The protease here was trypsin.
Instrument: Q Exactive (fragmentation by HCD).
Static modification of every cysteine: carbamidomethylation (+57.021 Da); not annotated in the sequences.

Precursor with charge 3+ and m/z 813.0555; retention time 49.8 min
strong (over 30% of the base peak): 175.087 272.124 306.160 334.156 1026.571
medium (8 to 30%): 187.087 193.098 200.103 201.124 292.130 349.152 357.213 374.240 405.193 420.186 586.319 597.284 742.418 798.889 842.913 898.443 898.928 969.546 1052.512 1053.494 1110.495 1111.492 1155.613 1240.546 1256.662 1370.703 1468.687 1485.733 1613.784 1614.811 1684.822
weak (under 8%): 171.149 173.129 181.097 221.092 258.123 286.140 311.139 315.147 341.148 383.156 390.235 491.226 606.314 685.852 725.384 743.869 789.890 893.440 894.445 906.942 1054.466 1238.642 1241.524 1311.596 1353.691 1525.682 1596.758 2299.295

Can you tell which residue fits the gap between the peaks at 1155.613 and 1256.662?
Gap of 101.049 observed, consistent with residue mass 101.048 for threonine (T).

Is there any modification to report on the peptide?
Modifications to report: none.

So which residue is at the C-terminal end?
It is lysine (K).

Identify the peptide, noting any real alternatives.
FWAGYQAQDNTEGGAVRPDQVK (prob. 99%)

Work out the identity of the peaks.
306.16,a2
334.16,b2
1026.57,y10
292.13,internal YQ
1485.73,y14
842.91,y16 2+
357.21,y3-NH3
1155.61,y11
586.32,y5
1370.70,y13
1256.66,y12
798.89,y15-NH3 2+
349.15,internal GYQ
200.10,internal QA
1684.82,y16
742.42,y6
1052.51,y20 2+
374.24,y3
1613.78,y15
420.19,internal AGYQ
193.10,internal GY-CO
969.55,y9
405.19,b3
1468.69,y14-NH3
898.44,y17-NH3 2+
1596.76,y15-NH3
221.09,internal GY
341.15,internal PDQ
1353.69,y13-NH3
491.23,internal YQAQ
1238.64,y12-H2O
258.12,internal WA
685.85,y13 2+
315.15,internal WAG
725.38,y6-NH3
906.94,y17 2+

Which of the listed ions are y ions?
y3, y5, y6, y9, y10, y11, y12, y13, y14, y15, y16, y17 and y20.